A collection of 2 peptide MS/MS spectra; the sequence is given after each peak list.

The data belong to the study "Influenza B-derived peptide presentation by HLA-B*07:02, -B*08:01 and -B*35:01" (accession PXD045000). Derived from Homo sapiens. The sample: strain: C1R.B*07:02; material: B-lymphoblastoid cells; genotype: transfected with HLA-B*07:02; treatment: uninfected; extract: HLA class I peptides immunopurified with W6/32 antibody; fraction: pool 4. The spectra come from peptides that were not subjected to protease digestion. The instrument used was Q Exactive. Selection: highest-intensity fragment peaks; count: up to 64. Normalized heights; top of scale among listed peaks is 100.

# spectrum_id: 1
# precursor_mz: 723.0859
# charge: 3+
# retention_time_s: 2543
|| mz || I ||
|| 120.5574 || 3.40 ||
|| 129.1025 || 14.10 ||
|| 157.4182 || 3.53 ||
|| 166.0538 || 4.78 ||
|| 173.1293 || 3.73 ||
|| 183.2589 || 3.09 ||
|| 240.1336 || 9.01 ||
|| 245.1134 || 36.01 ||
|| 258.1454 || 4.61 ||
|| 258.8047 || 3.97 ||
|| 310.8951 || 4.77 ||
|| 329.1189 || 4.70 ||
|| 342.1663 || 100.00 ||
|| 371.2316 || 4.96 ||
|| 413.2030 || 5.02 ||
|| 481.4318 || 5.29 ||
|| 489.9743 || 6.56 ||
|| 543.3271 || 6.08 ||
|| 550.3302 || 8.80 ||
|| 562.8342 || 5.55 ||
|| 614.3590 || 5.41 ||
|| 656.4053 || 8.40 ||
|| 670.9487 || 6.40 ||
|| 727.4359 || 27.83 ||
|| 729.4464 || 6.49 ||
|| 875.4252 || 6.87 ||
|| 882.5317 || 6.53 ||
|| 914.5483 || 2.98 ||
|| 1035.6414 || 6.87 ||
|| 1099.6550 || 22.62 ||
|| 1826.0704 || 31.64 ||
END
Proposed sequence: KEITALAPSTM[Oxidation]KIKIIAPPE
Assignment confidence: good, 90%
Alternatives: none
Peaks accounted for: y2 (245.11); y3 (342.17); y4 (413.20); b2 (258.15); b3 (371.23); b6 (656.41); b7 (727.44); b17 (1826.07); b2-H2O (240.13)

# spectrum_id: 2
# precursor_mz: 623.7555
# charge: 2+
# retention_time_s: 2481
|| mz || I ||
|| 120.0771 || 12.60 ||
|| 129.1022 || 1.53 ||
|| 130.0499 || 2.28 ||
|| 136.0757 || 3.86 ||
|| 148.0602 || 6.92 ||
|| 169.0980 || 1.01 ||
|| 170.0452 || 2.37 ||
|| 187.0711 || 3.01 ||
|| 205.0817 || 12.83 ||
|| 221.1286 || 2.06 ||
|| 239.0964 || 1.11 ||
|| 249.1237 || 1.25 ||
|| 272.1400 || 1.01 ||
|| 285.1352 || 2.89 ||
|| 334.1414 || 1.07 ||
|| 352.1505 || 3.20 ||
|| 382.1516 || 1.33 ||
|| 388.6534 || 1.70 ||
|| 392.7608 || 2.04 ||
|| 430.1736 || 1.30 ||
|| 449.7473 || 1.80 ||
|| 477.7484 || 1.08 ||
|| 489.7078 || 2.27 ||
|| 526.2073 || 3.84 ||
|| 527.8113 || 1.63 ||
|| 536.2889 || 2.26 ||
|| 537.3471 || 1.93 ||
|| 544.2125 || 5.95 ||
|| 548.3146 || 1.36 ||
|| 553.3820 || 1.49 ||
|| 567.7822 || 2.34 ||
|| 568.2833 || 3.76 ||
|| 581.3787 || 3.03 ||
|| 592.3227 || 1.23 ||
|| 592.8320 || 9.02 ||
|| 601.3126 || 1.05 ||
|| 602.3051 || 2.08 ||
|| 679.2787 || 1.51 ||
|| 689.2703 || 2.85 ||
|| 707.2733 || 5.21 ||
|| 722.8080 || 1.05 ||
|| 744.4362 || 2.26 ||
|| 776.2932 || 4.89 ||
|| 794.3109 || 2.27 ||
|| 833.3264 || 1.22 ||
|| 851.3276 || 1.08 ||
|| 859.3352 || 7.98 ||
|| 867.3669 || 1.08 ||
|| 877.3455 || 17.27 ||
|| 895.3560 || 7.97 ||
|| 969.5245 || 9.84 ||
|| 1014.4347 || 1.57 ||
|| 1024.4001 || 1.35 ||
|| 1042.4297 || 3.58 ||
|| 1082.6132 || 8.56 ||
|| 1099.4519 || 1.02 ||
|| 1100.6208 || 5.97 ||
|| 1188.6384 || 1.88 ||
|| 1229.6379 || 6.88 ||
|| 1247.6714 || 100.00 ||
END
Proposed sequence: HFDGSYSTFGE
Assignment confidence: firm, 99%
Alternatives: none
Peaks accounted for: y1 (148.06); y2 (205.08); y3 (352.15); b2 (285.14); b5 (544.21); b6 (707.27); b7 (794.31); b8 (895.36); b9 (1042.43); b10 (1099.45); y1-H2O (130.05); y2-H2O (187.07); y3-H2O (334.14); b3-H2O (382.15); b5-H2O (526.21); b6-H2O (689.27); b7-H2O (776.29); b7-H2O++ (388.65); b8-H2O (877.35); a6 (679.28); a8 (867.37); a9 (1014.43); imm Y (136.08)